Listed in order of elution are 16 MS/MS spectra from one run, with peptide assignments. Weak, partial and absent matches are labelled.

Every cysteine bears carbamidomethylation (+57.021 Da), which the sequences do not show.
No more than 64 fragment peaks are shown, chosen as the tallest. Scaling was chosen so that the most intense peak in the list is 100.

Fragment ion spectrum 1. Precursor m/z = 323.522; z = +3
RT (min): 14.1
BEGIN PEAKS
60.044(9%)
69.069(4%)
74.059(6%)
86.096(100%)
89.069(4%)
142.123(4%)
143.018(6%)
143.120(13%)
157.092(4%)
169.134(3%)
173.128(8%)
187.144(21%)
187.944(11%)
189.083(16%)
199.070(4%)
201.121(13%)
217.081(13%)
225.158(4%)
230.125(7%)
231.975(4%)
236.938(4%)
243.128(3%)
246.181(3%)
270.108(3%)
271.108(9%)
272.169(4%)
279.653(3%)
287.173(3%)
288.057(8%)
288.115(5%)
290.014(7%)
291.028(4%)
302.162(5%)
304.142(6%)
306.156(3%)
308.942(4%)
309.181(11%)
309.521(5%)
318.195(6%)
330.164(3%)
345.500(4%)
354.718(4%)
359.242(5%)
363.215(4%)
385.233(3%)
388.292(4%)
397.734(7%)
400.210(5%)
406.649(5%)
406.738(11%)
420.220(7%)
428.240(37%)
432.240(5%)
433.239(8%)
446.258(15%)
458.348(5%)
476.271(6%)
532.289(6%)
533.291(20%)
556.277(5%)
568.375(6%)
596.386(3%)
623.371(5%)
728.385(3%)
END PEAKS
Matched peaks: no assignments
Match: unassigned

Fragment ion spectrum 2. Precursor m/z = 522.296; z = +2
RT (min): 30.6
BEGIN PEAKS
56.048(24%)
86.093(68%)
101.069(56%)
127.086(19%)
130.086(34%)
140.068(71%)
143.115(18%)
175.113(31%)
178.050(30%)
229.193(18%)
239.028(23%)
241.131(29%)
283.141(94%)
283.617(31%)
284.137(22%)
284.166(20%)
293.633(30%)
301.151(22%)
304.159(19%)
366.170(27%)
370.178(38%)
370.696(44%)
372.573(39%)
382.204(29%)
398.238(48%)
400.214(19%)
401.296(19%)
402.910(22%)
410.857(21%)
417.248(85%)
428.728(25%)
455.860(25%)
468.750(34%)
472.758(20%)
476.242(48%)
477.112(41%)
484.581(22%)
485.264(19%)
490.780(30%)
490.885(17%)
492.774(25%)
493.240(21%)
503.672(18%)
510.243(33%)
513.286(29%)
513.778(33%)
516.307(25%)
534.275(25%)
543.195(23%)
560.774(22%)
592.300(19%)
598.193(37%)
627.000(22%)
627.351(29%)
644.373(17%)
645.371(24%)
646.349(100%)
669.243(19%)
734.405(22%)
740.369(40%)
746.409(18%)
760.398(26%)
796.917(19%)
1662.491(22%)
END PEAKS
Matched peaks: 283.141 -> b(2)-H2O, 301.151 -> b(2), 304.159 -> y(2), 382.204 -> b(3)-H2O, 400.214 -> b(3), 417.248 -> y(3), 513.286 -> precursor-H2O++, 513.778 -> precursor-NH3++, 516.307 -> y(4), 627.351 -> b(5), 644.373 -> y(5)
Match: EK(+43.01)VQVIER (confidence 0.85); something unlisted (confidence 0.15)
Monoisotopic mass: 1042.5771 Da

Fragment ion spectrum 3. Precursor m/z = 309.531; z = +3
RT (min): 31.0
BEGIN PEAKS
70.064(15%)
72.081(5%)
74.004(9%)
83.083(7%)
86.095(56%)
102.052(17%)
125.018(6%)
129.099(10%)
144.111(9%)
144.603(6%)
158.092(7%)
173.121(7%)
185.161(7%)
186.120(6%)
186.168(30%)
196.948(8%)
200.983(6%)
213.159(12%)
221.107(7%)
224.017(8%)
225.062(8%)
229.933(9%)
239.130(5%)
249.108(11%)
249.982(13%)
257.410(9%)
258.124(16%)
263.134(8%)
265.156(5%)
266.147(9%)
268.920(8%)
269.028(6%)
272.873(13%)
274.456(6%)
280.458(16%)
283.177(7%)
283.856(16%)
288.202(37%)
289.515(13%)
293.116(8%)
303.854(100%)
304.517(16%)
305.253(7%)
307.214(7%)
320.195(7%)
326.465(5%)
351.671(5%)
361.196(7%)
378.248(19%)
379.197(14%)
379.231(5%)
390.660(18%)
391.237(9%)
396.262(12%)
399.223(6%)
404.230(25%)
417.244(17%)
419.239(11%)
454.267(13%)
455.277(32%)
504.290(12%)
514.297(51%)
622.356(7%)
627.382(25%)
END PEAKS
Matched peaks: 70.064 -> immonium P, 86.095 -> immonium L/I, 144.111 -> a(1), 144.603 -> y(2)++, 158.092 -> y(1)-NH3, 283.177 -> b(2)-NH3, 288.202 -> y(2), 303.854 -> precursor-NH3+++, 320.195 -> b(5)++, 378.248 -> y(6)++, 396.262 -> b(3)-NH3, 417.244 -> y(3), 514.297 -> y(4), 622.356 -> b(5)-NH3, 627.382 -> y(5)
Match: K(+43.01)KLPEIR (confidence 0.45); KK(+43.01)LPEIR (confidence 0.30); (+43.01)-KKLPEIR (confidence 0.15)
The site of the modification is ambiguous.

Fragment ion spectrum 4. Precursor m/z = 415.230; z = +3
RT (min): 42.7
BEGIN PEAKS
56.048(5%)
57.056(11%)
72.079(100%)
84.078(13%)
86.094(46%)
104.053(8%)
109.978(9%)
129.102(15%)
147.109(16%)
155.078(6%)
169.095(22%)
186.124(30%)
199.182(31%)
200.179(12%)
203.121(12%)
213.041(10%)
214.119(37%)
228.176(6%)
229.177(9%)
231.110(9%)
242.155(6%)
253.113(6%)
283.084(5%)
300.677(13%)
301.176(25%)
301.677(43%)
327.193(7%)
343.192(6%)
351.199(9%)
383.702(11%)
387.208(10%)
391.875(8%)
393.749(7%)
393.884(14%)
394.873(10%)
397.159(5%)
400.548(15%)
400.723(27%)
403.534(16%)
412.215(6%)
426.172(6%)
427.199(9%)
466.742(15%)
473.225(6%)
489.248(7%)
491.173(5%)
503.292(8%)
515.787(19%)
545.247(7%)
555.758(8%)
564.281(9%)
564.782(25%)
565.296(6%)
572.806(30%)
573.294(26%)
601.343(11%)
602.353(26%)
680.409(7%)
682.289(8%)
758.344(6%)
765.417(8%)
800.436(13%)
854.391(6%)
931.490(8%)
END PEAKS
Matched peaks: 72.079 -> immonium V, 86.094 -> immonium L/I, 104.053 -> immonium M, 129.102 -> y(1)-H2O, 186.124 -> a(2), 214.119 -> b(2), 327.193 -> y(5)++, 400.723 -> y(6)++, 427.199 -> b(4)-NH3, 515.787 -> y(8)++, 564.281 -> y(9)-NH3++, 572.806 -> y(9)++, 573.294 -> b(5)-H2O, 800.436 -> y(6), 931.490 -> y(7)
Match: VNVMFQHIQK (confidence 0.75); something unlisted (confidence 0.25)

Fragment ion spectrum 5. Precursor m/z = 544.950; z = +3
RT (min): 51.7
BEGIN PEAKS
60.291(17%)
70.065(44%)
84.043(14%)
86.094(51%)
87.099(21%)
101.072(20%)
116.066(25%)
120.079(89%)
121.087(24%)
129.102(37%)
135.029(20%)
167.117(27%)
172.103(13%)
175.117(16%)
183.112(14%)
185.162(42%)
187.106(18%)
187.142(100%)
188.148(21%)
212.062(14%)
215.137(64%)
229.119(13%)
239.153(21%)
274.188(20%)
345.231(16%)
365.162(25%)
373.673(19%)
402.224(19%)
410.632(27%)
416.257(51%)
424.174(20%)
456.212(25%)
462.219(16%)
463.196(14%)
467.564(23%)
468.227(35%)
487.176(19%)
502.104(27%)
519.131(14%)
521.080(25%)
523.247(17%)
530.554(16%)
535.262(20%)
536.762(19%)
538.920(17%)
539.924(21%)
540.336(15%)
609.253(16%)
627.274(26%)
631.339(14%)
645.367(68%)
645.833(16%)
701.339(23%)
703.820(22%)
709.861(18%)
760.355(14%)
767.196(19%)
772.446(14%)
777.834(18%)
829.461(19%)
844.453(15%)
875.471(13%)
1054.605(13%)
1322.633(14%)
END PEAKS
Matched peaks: 70.065 -> immonium P, 84.043 -> immonium E-H2O, 86.094 -> immonium L/I, 120.079 -> immonium F, 175.117 -> y(1), 187.142 -> a(2), 188.148 -> a(2) isotope, 215.137 -> b(2), 345.231 -> y(3), 416.257 -> y(4), 627.274 -> int PK(+43.01)EDN, 645.367 -> y(6), 701.339 -> y(12)-NH3++, 709.861 -> y(12)++
Match: TIPK(+43.01)EDNFTQAGIR (confidence 0.40); something unlisted (confidence 0.60)

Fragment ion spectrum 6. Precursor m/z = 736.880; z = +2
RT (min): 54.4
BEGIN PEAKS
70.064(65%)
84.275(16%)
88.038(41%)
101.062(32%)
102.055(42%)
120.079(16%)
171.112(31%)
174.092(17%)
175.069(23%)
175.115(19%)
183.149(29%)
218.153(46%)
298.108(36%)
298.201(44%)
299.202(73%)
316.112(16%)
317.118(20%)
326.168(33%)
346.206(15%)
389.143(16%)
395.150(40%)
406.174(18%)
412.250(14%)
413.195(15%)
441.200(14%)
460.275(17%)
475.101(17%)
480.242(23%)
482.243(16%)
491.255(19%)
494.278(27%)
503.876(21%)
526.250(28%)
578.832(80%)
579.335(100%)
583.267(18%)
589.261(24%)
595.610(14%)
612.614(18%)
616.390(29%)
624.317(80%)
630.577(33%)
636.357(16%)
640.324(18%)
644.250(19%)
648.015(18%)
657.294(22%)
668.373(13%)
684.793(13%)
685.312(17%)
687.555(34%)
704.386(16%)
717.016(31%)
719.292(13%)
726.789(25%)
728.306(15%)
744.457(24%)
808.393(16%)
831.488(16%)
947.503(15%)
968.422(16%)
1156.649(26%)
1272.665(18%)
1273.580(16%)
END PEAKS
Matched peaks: no assignments
Match: none found

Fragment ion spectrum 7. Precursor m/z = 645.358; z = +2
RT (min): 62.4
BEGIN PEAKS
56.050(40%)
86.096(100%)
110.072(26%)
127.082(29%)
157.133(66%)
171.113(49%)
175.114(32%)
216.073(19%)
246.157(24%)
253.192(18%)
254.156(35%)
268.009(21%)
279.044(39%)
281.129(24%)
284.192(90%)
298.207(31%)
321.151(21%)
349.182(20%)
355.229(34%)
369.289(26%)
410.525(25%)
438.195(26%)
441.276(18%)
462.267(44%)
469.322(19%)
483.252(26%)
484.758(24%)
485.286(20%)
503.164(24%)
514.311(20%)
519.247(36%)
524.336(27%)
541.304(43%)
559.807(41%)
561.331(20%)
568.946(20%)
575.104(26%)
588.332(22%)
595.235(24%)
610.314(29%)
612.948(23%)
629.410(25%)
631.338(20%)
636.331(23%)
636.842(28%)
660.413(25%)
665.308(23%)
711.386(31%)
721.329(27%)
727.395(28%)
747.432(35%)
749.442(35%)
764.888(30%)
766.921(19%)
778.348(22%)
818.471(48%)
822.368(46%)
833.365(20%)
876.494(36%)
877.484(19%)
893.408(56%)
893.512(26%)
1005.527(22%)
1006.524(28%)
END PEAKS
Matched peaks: 86.096 -> immonium L/I, 171.113 -> b(2), 284.192 -> b(3), 559.807 -> y(10)++, 588.332 -> y(11)++, 747.432 -> y(7), 876.494 -> y(8), 1005.527 -> y(9), 1006.524 -> y(9) isotope
Match: LGLEELVM(+15.99)AGLK with an M+1 precursor (confidence 0.25); something unlisted (confidence 0.75)

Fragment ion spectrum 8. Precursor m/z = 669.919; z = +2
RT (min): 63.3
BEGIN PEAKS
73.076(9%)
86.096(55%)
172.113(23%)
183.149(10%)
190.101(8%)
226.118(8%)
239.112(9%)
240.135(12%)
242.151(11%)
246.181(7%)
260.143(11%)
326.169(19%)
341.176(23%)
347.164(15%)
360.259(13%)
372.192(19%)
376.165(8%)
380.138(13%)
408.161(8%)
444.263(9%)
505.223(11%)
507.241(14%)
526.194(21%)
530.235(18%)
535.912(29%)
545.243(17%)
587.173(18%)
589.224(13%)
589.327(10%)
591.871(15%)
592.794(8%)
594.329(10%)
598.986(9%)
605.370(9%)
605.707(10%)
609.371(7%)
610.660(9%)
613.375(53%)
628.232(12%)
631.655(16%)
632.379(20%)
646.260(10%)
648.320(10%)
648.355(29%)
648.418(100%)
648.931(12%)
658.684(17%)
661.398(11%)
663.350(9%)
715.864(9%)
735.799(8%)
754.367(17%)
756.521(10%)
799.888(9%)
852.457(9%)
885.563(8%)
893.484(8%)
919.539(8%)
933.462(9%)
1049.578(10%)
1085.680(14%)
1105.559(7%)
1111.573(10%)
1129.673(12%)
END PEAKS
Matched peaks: 86.096 -> immonium L/I, 183.149 -> a(2), 246.181 -> y(2), 326.169 -> b(3), 613.375 -> y(10)++, 661.398 -> precursor-NH3++, 756.521 -> y(6), 885.563 -> y(7)
Match: IPDKEILK(+43.01)IVK (confidence 0.25); something unlisted (confidence 0.75)

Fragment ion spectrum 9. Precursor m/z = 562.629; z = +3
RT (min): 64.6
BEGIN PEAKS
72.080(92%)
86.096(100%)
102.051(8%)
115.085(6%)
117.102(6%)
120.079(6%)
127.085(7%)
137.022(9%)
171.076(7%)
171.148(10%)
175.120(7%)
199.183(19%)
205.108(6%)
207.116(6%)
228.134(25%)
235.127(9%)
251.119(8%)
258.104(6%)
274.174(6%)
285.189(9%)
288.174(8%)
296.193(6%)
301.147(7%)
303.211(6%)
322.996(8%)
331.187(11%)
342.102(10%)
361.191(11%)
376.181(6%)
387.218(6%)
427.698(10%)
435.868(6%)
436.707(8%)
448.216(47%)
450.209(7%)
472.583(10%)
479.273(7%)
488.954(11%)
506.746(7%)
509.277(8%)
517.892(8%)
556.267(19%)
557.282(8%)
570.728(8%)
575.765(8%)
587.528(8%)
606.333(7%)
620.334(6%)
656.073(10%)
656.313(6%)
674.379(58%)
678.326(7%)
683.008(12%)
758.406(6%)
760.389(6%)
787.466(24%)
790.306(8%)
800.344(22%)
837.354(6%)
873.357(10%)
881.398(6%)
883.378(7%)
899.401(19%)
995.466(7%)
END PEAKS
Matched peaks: no assignments
Match: no confident match

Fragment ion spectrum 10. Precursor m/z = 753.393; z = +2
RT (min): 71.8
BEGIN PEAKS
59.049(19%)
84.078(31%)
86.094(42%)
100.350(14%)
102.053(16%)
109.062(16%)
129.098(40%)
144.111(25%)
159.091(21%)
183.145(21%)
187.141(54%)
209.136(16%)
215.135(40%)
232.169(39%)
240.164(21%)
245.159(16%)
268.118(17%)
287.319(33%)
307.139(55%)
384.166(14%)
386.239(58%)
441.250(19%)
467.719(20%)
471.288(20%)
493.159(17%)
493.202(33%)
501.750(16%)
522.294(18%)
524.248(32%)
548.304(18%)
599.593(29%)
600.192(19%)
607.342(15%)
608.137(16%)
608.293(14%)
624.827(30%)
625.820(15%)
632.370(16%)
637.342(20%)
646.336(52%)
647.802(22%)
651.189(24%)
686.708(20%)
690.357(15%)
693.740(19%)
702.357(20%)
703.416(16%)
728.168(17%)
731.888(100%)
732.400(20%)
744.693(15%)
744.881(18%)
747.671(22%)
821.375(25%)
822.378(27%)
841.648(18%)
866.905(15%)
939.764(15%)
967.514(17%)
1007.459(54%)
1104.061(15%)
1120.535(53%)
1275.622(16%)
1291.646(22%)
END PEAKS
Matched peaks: 86.094 -> immonium L/I, 102.053 -> immonium E, 159.091 -> immonium W, 187.141 -> a(2), 215.135 -> b(2), 307.139 -> y(2), 386.239 -> b(3), 493.202 -> y(4), 646.336 -> y(10)++, 744.881 -> precursor-NH3++, 821.375 -> y(7), 1007.459 -> y(8), 1120.535 -> y(9), 1291.646 -> y(10)
Match: TIK(+43.01)LWNTLGECK (confidence 0.90)
Monoisotopic mass: 1504.7708 Da

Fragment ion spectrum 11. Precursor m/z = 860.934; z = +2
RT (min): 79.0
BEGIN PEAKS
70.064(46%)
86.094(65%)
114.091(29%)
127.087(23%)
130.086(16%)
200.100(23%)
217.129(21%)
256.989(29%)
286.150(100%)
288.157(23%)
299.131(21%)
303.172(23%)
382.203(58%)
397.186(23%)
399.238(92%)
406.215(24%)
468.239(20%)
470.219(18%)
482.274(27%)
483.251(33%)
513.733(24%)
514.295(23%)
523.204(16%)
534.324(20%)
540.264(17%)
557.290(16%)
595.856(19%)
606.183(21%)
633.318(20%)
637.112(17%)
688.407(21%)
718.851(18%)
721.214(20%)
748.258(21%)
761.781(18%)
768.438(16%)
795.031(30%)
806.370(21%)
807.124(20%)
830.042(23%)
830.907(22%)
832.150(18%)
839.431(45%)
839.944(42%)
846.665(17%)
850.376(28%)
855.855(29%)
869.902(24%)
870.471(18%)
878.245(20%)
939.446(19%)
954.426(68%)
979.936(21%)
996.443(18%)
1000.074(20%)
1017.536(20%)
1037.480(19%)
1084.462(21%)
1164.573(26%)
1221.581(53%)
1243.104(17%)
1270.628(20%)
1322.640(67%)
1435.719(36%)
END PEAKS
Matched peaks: 70.064 -> immonium P, 86.094 -> immonium L/I, 286.150 -> b(2), 382.203 -> b(3)-NH3, 399.238 -> b(3), 482.274 -> b(4)-H2O, 483.251 -> b(4)-NH3, 954.426 -> y(8), 1164.573 -> y(10), 1221.581 -> y(11), 1270.628 -> b(12), 1322.640 -> y(12), 1435.719 -> y(13)
Match: NK(+43.01)LTGPIPDSFGEFR (confidence 0.40); something unlisted (confidence 0.60)

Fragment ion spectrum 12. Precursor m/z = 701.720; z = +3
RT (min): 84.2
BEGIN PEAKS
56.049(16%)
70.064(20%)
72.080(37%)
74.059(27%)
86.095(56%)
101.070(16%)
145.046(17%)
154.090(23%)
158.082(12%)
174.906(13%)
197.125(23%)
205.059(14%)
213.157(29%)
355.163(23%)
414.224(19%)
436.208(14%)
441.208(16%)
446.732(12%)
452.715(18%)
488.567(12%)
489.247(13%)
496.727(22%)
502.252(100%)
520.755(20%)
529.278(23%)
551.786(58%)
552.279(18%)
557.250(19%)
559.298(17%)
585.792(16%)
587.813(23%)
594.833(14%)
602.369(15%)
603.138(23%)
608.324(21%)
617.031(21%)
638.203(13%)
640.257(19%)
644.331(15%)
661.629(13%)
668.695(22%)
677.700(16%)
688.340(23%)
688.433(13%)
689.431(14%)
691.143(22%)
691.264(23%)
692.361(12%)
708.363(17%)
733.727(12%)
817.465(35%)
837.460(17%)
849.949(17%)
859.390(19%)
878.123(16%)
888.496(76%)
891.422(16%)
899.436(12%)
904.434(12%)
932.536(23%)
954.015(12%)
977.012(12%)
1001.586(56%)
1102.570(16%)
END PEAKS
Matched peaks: no assignments
Match: no confident match

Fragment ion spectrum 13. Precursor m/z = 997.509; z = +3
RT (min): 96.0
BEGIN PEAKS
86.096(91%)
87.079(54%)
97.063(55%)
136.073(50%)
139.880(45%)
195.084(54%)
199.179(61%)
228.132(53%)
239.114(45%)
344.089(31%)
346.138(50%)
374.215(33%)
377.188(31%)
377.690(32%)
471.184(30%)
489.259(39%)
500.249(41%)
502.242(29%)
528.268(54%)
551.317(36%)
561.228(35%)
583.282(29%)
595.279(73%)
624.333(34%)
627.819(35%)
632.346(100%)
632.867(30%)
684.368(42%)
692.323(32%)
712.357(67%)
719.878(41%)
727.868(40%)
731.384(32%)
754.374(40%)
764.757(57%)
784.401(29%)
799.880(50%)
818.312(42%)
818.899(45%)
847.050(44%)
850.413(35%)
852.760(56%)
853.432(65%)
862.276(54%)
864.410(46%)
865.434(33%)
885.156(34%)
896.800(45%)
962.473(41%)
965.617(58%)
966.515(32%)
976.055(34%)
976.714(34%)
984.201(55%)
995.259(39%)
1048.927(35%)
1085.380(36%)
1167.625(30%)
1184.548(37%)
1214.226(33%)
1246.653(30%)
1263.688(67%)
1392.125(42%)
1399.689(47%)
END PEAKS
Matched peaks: 86.096 -> immonium L/I, 199.179 -> a(2), 374.215 -> b(3), 377.690 -> y(6)++, 500.249 -> b(5)-H2O, 627.819 -> b(12)++, 632.346 -> y(11)++, 684.368 -> b(13)++, 712.357 -> y(12)++, 719.878 -> b(14)++, 754.374 -> y(6), 784.401 -> b(15)++, 853.432 -> y(7), 864.410 -> b(16)++, 962.473 -> b(18)++, 966.515 -> y(8), 1167.625 -> b(11), 1246.653 -> y(11)-NH3, 1263.688 -> y(11)
Match: LIM(+15.99)GSVSNHVISLAECPVTIVKDSSFK(+43.01) (confidence 0.35); something unlisted (confidence 0.65)

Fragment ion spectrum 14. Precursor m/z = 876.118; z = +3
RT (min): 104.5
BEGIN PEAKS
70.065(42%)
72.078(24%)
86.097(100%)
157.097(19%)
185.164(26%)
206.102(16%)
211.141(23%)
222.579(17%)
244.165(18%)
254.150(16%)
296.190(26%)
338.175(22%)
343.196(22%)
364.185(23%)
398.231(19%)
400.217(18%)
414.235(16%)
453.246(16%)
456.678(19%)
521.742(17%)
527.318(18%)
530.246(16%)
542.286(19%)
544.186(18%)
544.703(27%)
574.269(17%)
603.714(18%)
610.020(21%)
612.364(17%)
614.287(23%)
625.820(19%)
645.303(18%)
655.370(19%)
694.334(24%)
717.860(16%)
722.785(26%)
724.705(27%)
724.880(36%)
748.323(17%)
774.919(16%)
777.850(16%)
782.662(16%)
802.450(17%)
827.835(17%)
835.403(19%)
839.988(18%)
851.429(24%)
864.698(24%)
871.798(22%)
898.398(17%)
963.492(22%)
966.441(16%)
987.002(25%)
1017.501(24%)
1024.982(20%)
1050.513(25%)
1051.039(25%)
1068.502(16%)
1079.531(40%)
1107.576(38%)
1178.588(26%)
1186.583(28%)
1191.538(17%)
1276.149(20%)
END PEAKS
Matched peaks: no assignments
Match: unidentified

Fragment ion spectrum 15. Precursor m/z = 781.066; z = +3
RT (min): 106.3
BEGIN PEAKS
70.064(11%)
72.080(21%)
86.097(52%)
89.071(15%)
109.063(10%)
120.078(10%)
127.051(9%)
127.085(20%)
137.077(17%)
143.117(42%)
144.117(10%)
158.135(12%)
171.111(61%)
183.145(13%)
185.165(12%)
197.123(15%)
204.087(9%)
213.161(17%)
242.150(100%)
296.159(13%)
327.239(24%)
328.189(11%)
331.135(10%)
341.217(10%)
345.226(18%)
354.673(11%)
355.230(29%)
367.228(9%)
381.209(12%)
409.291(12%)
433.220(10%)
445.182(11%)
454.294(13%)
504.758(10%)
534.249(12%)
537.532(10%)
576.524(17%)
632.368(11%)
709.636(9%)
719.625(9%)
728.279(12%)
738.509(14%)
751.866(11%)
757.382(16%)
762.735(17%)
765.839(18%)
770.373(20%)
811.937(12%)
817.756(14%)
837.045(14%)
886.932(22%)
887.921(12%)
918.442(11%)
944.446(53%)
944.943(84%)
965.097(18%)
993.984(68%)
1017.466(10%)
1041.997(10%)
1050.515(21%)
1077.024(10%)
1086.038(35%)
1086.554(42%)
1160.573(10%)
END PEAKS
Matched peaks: 72.080 -> immonium V, 86.097 -> immonium L/I, 120.078 -> immonium F, 143.117 -> a(2), 171.111 -> b(2), 185.165 -> int LV-CO, 213.161 -> int LV, 242.150 -> b(3), 327.239 -> a(4), 345.226 -> y(3), 355.230 -> b(4), 454.294 -> b(5), 632.368 -> y(6), 757.382 -> y(20)+++, 886.932 -> y(15)++, 944.446 -> y(16)++, 944.943 -> y(16)++ isotope, 993.984 -> y(17)++, 1041.997 -> y(18)-NH3++, 1050.515 -> y(18)++, 1077.024 -> y(19)-H2O++, 1086.038 -> y(19)++
Match: AVALVDSFNYTDHYLSSILGR (confidence 0.90)
Monoisotopic mass: 2340.1750 Da

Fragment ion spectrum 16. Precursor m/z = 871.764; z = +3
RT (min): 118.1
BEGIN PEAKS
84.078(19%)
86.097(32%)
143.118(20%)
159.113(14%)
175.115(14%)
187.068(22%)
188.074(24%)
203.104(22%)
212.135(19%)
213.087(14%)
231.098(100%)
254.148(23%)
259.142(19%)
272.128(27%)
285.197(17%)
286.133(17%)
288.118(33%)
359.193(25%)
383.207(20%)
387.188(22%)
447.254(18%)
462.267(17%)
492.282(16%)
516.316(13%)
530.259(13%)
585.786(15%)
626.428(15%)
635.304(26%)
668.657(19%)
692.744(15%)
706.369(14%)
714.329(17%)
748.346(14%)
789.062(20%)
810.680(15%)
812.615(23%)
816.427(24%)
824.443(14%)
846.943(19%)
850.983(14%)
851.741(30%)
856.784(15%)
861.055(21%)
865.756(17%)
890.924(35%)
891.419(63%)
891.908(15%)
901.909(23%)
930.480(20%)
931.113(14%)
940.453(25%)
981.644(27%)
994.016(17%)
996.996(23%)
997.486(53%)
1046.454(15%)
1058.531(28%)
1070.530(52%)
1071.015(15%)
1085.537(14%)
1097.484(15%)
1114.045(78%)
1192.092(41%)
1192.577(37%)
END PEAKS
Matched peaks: 86.097 -> immonium L/I, 203.104 -> a(2), 213.087 -> b(2)-H2O, 231.098 -> b(2), 288.118 -> b(3), 359.193 -> a(4), 387.188 -> b(4), 748.346 -> y(13)++, 865.756 -> precursor-H2O+++, 890.924 -> y(16)++, 891.419 -> y(16)++ isotope, 930.480 -> y(7), 940.453 -> y(17)++, 996.996 -> y(18)++, 1070.530 -> y(19)++, 1114.045 -> y(20)++, 1192.092 -> y(22)++
Match: TEGVSFLVGDLEASQGAFQYFGLR, carrying a sodium ion in place of a proton (+21.982 Da) at an undetermined site (confidence 0.40); something unlisted (confidence 0.60)

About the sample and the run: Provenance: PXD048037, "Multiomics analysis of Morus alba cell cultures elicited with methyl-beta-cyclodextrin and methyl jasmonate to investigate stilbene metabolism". Species sampled: Morus alba. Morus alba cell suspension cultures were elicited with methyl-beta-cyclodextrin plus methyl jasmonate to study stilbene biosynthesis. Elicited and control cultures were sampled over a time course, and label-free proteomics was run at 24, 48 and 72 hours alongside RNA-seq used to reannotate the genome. Sample details: material: suspension culture cells; extract: total protein, phenol extraction, tryptic digest. Digestion of the proteins employed trypsin. Spectra were recorded on 6550 iFunnel Q-TOF LC/MS using CID fragmentation.